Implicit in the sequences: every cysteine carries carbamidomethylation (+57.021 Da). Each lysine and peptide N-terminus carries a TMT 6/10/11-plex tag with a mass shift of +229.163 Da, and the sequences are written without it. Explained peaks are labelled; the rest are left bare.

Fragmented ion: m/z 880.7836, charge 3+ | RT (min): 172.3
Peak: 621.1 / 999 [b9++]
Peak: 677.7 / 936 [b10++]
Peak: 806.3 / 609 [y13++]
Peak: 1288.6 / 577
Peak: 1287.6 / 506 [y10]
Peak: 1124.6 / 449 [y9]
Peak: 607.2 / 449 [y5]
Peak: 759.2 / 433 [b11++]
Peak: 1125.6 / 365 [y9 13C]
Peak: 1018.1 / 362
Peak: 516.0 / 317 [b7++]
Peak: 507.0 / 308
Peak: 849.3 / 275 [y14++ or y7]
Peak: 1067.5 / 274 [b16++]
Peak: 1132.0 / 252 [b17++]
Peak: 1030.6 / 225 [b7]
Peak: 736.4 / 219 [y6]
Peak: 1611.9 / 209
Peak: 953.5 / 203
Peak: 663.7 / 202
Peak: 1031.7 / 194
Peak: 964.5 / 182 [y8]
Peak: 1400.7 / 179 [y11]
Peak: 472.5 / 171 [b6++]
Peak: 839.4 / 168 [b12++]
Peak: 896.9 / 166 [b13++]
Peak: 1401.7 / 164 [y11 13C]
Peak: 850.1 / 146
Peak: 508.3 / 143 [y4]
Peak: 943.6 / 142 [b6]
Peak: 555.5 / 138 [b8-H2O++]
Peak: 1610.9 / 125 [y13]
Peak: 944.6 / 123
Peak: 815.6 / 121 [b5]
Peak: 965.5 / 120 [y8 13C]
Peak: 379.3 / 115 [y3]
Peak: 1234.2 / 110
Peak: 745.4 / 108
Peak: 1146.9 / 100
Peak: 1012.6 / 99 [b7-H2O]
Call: LAHTYQSPLLYCDLEVEGFR
How sure: confident, 99%
Modified residues: only the fixed ones | Molecular formula: C117[13C]4H183N28[15N]O35S | Error: +1.3 ppm | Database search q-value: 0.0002 | Protein's organism: Homo sapiens | Measured neutral mass: 2639.329 Da | Stretches of unproven order: L1-Y5, P8-L9, G18-R20

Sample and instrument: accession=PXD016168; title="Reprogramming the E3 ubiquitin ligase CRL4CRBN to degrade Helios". The sample was obtained from Homo sapiens. Recorded for this sample: run type: fraction series; strain: Jurkat; material: cells; health: T-cell acute lymphoblastic leukemia cell line; time: 4 hours; tmt channels: vehicle (DMSO) x3, ALV1 1 µM, ALV2 1 µM; fraction: 15. The proteins had been digested by trypsin. The measurements used Orbitrap Fusion Lumos as the mass spectrometer and CID for fragmentation. Fragment tolerance: 0.5 m/z.